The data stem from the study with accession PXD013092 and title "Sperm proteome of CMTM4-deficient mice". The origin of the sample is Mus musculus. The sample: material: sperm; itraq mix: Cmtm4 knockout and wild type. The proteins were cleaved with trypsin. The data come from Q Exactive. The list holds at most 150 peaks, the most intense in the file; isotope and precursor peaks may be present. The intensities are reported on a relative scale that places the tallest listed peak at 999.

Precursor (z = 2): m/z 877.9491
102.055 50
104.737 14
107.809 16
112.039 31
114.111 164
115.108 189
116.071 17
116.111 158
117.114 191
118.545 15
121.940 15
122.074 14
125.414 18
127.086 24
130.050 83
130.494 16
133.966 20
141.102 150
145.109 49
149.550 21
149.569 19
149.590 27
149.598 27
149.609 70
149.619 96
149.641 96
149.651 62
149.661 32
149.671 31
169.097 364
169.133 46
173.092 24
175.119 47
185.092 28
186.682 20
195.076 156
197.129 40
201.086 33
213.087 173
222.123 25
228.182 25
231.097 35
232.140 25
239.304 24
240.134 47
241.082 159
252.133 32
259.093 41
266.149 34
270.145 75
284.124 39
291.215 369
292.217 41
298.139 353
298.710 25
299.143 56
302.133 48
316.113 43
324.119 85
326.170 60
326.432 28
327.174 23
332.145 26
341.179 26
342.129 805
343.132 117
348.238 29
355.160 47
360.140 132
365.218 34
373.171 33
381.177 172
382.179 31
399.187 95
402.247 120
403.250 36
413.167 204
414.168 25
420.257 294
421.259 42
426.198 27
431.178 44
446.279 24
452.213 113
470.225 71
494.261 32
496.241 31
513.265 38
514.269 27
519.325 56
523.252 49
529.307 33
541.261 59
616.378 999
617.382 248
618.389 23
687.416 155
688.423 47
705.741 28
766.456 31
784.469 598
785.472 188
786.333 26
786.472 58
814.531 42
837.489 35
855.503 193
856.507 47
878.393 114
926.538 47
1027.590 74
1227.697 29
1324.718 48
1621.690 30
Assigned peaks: y1 (291.215); y2 (420.257); y3 (519.325); y4 (616.378); y5 (687.416); y6 (784.469); y7 (855.503); y8 (926.538); y9 (1027.590); y12 (1324.718); b1 (130.050); b2 (259.093); b3 (360.140); b4 (431.178); y2-H2O (402.247); y6-H2O (766.456); y7-H2O (837.489); b2-H2O (241.082); b3-H2O (342.129); b4-H2O (413.167); a1 (102.055); a2 (231.097); a3 (332.145); AP-CO internal (141.102); AP internal (169.097); PV-CO internal (169.133); TA internal (173.092); PV internal (197.129); AE internal (201.086); APA internal (240.134); TAP-H2O internal (252.133); PAP internal (266.149); TAP internal (270.145); ETA-H2O internal (284.124); PAE internal (298.139); ETA internal (302.133); PVE internal (326.170); TAPA internal (341.179); PAPV internal (365.218); AETA internal (373.171); ETAP internal (399.187); PAETA internal (470.225); PAPVE internal (494.261); PAETAA internal (541.261); whole tag (145.109); tag reporter (114.111); tag reporter (115.108); tag reporter (116.111); tag reporter (117.114); y1 isotope (292.217); PAE internal isotope (299.143); PVE internal isotope (327.174); b3-H2O isotope (343.132); y2-H2O isotope (403.250); b4-H2O isotope (414.168); y2 isotope (421.259); y4 isotope (617.382); y4 2nd isotope (618.389); y5 isotope (688.423); y6 isotope (785.472); y6 2nd isotope (786.472); y7 isotope (856.507)
Interpretation: [Acetyl]-SETAPAETAAPAPVEK[iTRAQ4plex], probability 99%
PTMs: acetylation on the N-terminus and an iTRAQ 4-plex tag on K16 | Formula: C73[13C]3H123N18[15N]O28 | Share of listed intensity explained: 78% | Bond coverage: 13 of 15 | Precursor neutral mass: 1753.884 Da